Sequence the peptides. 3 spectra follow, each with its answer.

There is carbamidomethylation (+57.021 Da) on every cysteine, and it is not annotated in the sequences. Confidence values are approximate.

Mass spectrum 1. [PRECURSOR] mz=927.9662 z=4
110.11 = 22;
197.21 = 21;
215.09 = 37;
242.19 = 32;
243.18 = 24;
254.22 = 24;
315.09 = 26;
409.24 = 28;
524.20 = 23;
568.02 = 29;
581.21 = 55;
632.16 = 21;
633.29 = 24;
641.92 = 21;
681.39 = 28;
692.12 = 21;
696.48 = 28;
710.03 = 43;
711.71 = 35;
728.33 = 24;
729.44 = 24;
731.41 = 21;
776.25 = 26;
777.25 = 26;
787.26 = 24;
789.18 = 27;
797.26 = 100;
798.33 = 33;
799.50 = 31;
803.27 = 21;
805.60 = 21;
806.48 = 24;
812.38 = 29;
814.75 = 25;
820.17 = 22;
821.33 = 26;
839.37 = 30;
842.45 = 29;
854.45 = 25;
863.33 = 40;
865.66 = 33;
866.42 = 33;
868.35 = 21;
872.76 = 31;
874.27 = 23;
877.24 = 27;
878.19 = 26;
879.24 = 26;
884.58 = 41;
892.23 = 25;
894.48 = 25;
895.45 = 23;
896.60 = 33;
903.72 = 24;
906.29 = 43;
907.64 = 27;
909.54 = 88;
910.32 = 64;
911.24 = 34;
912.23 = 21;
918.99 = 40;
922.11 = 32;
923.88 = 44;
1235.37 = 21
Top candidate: IQLQQQQQQSCQHLGLLTPVGVGEQLSEGDYAR, 0.90
Precursor neutral mass: 3707.836 Da | Order taken from the database: I1-Q25, S27-E28, Y31-R33
Peak labels:
110.11 = 22 = immonium H;
197.21 = 21 = unknown;
215.09 = 37 = unknown;
242.19 = 32 = b2 or b4(2+);
243.18 = 24 = unknown;
254.22 = 24 = unknown;
315.09 = 26 = unknown;
409.24 = 28 = y3;
524.20 = 23 = y4;
568.02 = 29 = unknown;
581.21 = 55 = y5;
632.16 = 21 = unknown;
633.29 = 24 = unknown;
641.92 = 21 = unknown;
681.39 = 28 = unknown;
692.12 = 21 = unknown;
696.48 = 28 = unknown;
710.03 = 43 = unknown;
711.71 = 35 = unknown;
728.33 = 24 = unknown;
729.44 = 24 = unknown;
731.41 = 21 = unknown;
776.25 = 26 = unknown;
777.25 = 26 = unknown;
787.26 = 24 = unknown;
789.18 = 27 = unknown;
797.26 = 100 = y7;
798.33 = 33 = y7 M+1;
799.50 = 31 = unknown;
803.27 = 21 = unknown;
805.60 = 21 = unknown;
806.48 = 24 = unknown;
812.38 = 29 = unknown;
814.75 = 25 = unknown;
820.17 = 22 = unknown;
821.33 = 26 = unknown;
839.37 = 30 = y16(2+) or a7;
842.45 = 29 = unknown;
854.45 = 25 = unknown;
863.33 = 40 = unknown;
865.66 = 33 = unknown;
866.42 = 33 = unknown;
868.35 = 21 = unknown;
872.76 = 31 = unknown;
874.27 = 23 = unknown;
877.24 = 27 = unknown;
878.19 = 26 = unknown;
879.24 = 26 = unknown;
884.58 = 41 = unknown;
892.23 = 25 = unknown;
894.48 = 25 = unknown;
895.45 = 23 = unknown;
896.60 = 33 = unknown;
903.72 = 24 = unknown;
906.29 = 43 = unknown;
907.64 = 27 = unknown;
909.54 = 88 = unknown;
910.32 = 64 = y8;
911.24 = 34 = y8 M+1;
912.23 = 21 = unknown;
918.99 = 40 = unknown;
922.11 = 32 = unknown;
923.88 = 44 = unknown;
1235.37 = 21 = unknown

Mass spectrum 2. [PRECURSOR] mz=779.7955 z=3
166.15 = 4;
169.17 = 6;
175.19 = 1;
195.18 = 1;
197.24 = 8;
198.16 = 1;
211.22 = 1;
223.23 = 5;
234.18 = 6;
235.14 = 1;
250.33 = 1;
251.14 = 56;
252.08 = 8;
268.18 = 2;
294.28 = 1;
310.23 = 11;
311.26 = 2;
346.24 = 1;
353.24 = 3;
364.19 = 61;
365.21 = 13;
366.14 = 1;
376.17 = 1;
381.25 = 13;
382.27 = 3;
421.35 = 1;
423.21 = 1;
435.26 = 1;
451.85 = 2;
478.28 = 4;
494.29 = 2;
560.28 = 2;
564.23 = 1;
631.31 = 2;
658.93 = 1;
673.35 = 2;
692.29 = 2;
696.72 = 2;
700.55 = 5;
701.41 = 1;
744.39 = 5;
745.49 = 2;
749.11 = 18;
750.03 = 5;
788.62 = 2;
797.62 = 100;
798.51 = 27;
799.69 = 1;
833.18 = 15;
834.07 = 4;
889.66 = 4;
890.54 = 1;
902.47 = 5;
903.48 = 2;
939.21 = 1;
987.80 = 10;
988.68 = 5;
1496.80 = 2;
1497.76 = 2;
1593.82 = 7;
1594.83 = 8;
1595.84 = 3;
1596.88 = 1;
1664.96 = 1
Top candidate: LHIPVIAPPPSLAEPLKELFR, 0.99
Precursor neutral mass: 2336.365 Da | Order taken from the database: L1-H2, P4-V5, P10-E14, P15-R21
Peak labels:
166.15 = 4 = unknown;
169.17 = 6 = unknown;
175.19 = 1 = unknown;
195.18 = 1 = unknown;
197.24 = 8 = unknown;
198.16 = 1 = unknown;
211.22 = 1 = unknown;
223.23 = 5 = a2;
234.18 = 6 = unknown;
235.14 = 1 = unknown;
250.33 = 1 = unknown;
251.14 = 56 = b2;
252.08 = 8 = unknown;
268.18 = 2 = unknown;
294.28 = 1 = unknown;
310.23 = 11 = unknown;
311.26 = 2 = unknown;
346.24 = 1 = unknown;
353.24 = 3 = unknown;
364.19 = 61 = b3;
365.21 = 13 = b3 M+1;
366.14 = 1 = unknown;
376.17 = 1 = unknown;
381.25 = 13 = unknown;
382.27 = 3 = unknown;
421.35 = 1 = unknown;
423.21 = 1 = unknown;
435.26 = 1 = unknown;
451.85 = 2 = unknown;
478.28 = 4 = unknown;
494.29 = 2 = unknown;
560.28 = 2 = b5;
564.23 = 1 = unknown;
631.31 = 2 = unknown;
658.93 = 1 = unknown;
673.35 = 2 = b6;
692.29 = 2 = unknown;
696.72 = 2 = unknown;
700.55 = 5 = y12(2+);
701.41 = 1 = unknown;
744.39 = 5 = b7;
745.49 = 2 = b7 M+1;
749.11 = 18 = y13(2+);
750.03 = 5 = unknown;
788.62 = 2 = unknown;
797.62 = 100 = y14(2+);
798.51 = 27 = unknown;
799.69 = 1 = unknown;
833.18 = 15 = y15(2+);
834.07 = 4 = unknown;
889.66 = 4 = y16(2+);
890.54 = 1 = unknown;
902.47 = 5 = y7;
903.48 = 2 = y7 M+1;
939.21 = 1 = unknown;
987.80 = 10 = y18(2+);
988.68 = 5 = unknown;
1496.80 = 2 = y13;
1497.76 = 2 = y13 M+1;
1593.82 = 7 = y14;
1594.83 = 8 = y14 M+1;
1595.84 = 3 = unknown;
1596.88 = 1 = unknown;
1664.96 = 1 = unknown

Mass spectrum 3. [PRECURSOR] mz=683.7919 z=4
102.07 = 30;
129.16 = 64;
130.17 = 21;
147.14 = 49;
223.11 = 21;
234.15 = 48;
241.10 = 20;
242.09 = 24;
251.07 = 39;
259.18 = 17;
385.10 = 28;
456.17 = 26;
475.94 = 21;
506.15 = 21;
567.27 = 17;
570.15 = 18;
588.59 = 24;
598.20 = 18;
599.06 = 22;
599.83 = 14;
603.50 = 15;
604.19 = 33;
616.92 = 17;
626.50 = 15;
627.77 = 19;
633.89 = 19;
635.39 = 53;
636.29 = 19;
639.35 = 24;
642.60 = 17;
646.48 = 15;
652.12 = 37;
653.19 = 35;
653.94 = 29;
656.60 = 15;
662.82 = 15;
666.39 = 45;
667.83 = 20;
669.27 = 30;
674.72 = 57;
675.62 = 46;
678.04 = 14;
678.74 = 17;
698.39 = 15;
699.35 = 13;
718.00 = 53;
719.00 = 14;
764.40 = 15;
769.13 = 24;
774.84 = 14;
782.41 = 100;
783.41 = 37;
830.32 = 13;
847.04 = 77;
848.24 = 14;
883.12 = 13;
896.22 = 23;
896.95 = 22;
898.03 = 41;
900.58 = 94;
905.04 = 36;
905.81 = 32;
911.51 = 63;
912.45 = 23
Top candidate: KAQLENHEPEEEEEEEM(ox)ETEEK, 0.99
Precursor neutral mass: 2731.138 Da | Order taken from the database: K1-E8, P9-E12, T19-E21
Peak labels:
102.07 = 30 = unknown;
129.16 = 64 = y1-H2O;
130.17 = 21 = unknown;
147.14 = 49 = y1;
223.11 = 21 = unknown;
234.15 = 48 = unknown;
241.10 = 20 = unknown;
242.09 = 24 = unknown;
251.07 = 39 = unknown;
259.18 = 17 = y2-NH3;
385.10 = 28 = unknown;
456.17 = 26 = unknown;
475.94 = 21 = b8(2+);
506.15 = 21 = y4;
567.27 = 17 = unknown;
570.15 = 18 = unknown;
588.59 = 24 = unknown;
598.20 = 18 = unknown;
599.06 = 22 = unknown;
599.83 = 14 = unknown;
603.50 = 15 = unknown;
604.19 = 33 = unknown;
616.92 = 17 = unknown;
626.50 = 15 = unknown;
627.77 = 19 = unknown;
633.89 = 19 = unknown;
635.39 = 53 = y5;
636.29 = 19 = y5 M+1;
639.35 = 24 = unknown;
642.60 = 17 = unknown;
646.48 = 15 = unknown;
652.12 = 37 = unknown;
653.19 = 35 = unknown;
653.94 = 29 = unknown;
656.60 = 15 = unknown;
662.82 = 15 = unknown;
666.39 = 45 = b6-H2O;
667.83 = 20 = unknown;
669.27 = 30 = unknown;
674.72 = 57 = unknown;
675.62 = 46 = unknown;
678.04 = 14 = unknown;
678.74 = 17 = unknown;
698.39 = 15 = unknown;
699.35 = 13 = unknown;
718.00 = 53 = b12(2+);
719.00 = 14 = unknown;
764.40 = 15 = y6-H2O;
769.13 = 24 = unknown;
774.84 = 14 = unknown;
782.41 = 100 = y6;
783.41 = 37 = y6 M+1;
830.32 = 13 = unknown;
847.04 = 77 = b14(2+);
848.24 = 14 = unknown;
883.12 = 13 = unknown;
896.22 = 23 = unknown;
896.95 = 22 = unknown;
898.03 = 41 = unknown;
900.58 = 94 = unknown;
905.04 = 36 = unknown;
905.81 = 32 = unknown;
911.51 = 63 = y7 or b15(2+);
912.45 = 23 = unknown

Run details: The proteins were cleaved with trypsin. Fragmentation was done with HCD. MS2 resolution: low (0.5 m/z tolerance).